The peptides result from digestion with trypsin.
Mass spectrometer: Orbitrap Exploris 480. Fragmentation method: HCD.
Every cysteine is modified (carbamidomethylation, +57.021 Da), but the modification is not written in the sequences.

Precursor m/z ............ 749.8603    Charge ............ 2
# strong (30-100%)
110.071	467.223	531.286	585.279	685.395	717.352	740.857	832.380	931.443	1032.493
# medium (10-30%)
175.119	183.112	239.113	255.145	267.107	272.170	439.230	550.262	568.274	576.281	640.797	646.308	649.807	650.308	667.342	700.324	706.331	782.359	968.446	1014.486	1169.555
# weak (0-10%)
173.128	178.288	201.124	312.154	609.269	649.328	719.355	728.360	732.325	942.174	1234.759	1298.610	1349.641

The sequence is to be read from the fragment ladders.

At charge 2+, a precursor m/z of 749.8603 gives a neutral mass of 1497.706 Da.

y ladder (C-terminus first), start = water + proton (19.018):
y1 175.119: +156.101 = R
y2 272.170: +97.051 = P
y ion 531.286: +259.116 = a gap consistent with C(+57.02) + V, or K + M, or M + Q
y ion 646.308: +115.022 = D
y ion 717.352: +71.044 = A
y ion 832.380: +115.028 = D
y ion 931.443: +99.063 = V
y ion 1032.493: +101.050 = T
y ion 1169.555: +137.062 = H
y ion 1298.610: +129.055 = E
Interval from the last y ion to the full peptide (MH+): 200.10 = a gap consistent with L/I + S, or T + V

From the N-terminus, the b series, with one proton (1.007) as its origin:
b2 201.124: +200.117 = a gap consistent with L/I + S, or T + V
b4 467.223: +266.099 = a gap consistent with E + H
b5 568.274: +101.051 = T
b6 667.342: +99.068 = V
b7 782.359: +115.017 = D

Together the steps give <gap 200.117>EHTVDAD<gap 259.116>PR, with each open stretch written as its mass.

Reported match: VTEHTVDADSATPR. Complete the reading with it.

VT accounts for the 200.117 gap (calc. 200.116).
SAT accounts for the 259.116 gap (calc. 259.117).
Peptide mass: 1497.706 Da (calculated).

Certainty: 0.99
Peak labels: 110.071 -> imm(H), 173.128 -> a2, 175.119 -> y1, 183.112 -> b2-H2O, 201.124 -> b2, 239.113 -> int HT, 255.145 -> y2-NH3, 267.107 -> int EH, 272.170 -> y2, 312.154 -> b3-H2O, 439.230 -> a4, 467.223 -> b4, 531.286 -> y5, 550.262 -> b5-H2O, 568.274 -> b5, 576.281 -> y11-H2O^2, 585.279 -> y11^2, 640.797 -> y12-H2O^2, 646.308 -> y6, 649.328 -> b6-H2O, 649.807 -> y12^2, 650.308 -> y12^2 13C, 667.342 -> b6, 700.324 -> y13^2, 717.352 -> y7, 740.857 -> precursor-H2O^2, 782.359 -> b7, 832.380 -> y8, 931.443 -> y9, 968.446 -> b9, 1014.486 -> y10-H2O, 1032.493 -> y10, 1169.555 -> y11, 1298.610 -> y12